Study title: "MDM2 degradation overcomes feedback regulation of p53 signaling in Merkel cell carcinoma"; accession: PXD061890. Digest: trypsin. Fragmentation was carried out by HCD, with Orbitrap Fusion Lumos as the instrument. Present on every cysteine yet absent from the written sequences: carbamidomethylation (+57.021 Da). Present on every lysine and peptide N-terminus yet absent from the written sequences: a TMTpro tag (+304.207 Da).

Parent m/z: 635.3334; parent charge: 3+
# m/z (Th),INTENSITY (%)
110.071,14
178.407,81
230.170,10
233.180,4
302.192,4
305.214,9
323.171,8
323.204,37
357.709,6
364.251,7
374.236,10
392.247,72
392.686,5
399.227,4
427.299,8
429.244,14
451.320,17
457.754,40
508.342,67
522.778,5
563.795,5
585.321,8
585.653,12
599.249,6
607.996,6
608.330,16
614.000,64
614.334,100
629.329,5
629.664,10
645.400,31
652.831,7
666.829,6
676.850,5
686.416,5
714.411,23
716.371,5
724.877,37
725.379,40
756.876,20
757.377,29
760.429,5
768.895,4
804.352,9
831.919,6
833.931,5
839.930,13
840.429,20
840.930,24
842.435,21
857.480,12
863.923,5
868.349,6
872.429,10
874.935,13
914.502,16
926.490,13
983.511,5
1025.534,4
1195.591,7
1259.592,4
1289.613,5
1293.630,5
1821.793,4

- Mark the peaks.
  614.334 = parent-CH4SO^3 isotope; 392.247 = b1; 508.342 = y2; 614.000 = parent-CH4SO^3; 725.379 = y11-CH4SO^2 isotope; 457.754 = y6^2; 724.877 = y11-CH4SO^2; 323.204 = y3^2; 645.400 = y3; 757.377 = y11^2 isotope; 714.411 = b4; 756.876 = y11^2; 451.320 = y1; 914.502 = y6; 110.071 = imm(H); 429.244 = y5^2; 926.490 = b6-CH4SO; 857.480 = y5; 629.664 = parent-H2O^3 isotope; 305.214 = whole tag; 323.171 = PPQ internal; 364.251 = a1; 1195.591 = b9-CH4SO; 599.249 = PPQM(ox)E internal; 629.329 = parent-H2O^3; 686.416 = a4; 760.429 = y4; 983.511 = b7-CH4SO; 1025.534 = y7-H2O; 1259.592 = b9

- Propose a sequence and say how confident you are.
  #1 SPPQM(ox)EGPDHGK (confidence 99%)

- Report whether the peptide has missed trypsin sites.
  The peptide contains none.

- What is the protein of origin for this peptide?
  Nicotinamide/nicotinic acid mononucleotide adenylyltransferase 3 (NMNAT3, Q96T66), residues 107 to 118.